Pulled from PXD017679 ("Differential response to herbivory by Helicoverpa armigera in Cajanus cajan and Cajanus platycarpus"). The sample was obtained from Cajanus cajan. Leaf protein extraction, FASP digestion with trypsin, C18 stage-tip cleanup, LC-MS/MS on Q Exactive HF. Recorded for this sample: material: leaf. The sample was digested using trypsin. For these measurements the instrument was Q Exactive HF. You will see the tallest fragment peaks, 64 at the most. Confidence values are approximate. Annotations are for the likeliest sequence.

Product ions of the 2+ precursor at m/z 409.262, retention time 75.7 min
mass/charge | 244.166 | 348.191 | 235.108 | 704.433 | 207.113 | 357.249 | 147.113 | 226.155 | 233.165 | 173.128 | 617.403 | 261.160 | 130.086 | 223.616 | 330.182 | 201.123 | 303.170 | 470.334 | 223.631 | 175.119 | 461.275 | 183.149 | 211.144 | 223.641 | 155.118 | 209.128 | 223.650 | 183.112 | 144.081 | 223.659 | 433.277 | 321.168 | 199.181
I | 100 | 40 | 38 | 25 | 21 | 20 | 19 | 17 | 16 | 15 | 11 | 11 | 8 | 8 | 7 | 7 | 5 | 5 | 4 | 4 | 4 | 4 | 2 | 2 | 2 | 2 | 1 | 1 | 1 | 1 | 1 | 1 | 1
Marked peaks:
147.113  y1
244.166  y2
357.249  y3
470.334  y4
617.403  y5
704.433  y6
201.123  b2
348.191  b3
461.275  b4
130.086  y1-NH3
226.155  y2-H2O
183.112  b2-H2O
330.182  b3-H2O
173.128  a2
433.277  a4
183.149  LP-CO internal
207.113  SF-CO internal
211.144  LP internal
233.165  FI-CO internal
235.108  SF internal
261.160  FI internal
Sequence: ISFILPK 0.99
Formula: C41H68N8O9
Monoisotopic mass: 816.5109 Da
Bond coverage: 6 of 6
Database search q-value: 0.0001
Precursor neutral mass: 816.509 Da
Order taken from the database: none